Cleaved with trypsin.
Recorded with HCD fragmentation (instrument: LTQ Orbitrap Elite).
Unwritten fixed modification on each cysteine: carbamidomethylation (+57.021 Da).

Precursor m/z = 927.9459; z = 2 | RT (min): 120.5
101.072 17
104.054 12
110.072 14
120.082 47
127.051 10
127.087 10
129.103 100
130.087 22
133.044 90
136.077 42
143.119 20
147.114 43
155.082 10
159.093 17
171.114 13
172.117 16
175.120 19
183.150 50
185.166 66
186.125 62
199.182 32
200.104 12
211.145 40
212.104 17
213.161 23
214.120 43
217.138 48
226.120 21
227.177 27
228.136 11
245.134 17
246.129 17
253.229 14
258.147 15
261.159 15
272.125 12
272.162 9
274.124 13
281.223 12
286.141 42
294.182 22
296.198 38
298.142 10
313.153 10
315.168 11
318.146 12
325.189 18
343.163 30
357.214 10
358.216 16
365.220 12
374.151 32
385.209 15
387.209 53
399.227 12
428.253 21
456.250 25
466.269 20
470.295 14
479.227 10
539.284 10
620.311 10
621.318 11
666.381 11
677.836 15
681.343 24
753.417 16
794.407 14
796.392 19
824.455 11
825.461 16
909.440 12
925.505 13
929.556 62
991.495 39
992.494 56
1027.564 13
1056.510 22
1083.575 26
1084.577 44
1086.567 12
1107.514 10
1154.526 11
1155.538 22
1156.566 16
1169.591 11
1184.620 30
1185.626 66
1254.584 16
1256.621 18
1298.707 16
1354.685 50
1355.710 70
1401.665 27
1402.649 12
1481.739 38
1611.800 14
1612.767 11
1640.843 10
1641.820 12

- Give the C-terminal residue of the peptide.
  Lysine, symbol K.

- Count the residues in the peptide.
  16 residues in total.

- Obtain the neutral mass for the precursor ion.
  Take the m/z, subtract 1.00728, multiply what remains by 2, and you get 1853.877 Da.

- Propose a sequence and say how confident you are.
  NVCPQSIFDLTTSNMK - near certain, 99%

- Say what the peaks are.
  Q immonium at 101.072 | M immonium at 104.054 | F immonium at 120.082 | y1-H2O at 129.103 | y1-NH3 at 130.087 | C(cam) immonium at 133.044 | y1 at 147.114 | a2 at 186.125 | b2 at 214.120 | b3 at 374.151 | y4 at 479.227 | y7 at 794.407 | y8 at 909.440 | y9 at 1056.510 | y10 at 1169.591 | y11 at 1256.621 | y13 at 1481.739

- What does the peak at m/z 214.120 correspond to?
  The ion at m/z 214.120 is b2, corresponding to the first 2 residues (NV), charge 1+.

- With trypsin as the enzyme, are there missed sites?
  None.

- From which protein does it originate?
  Triglyceride lipase (CAALFM_C103430WA, Q5AI09), residues 216 to 231.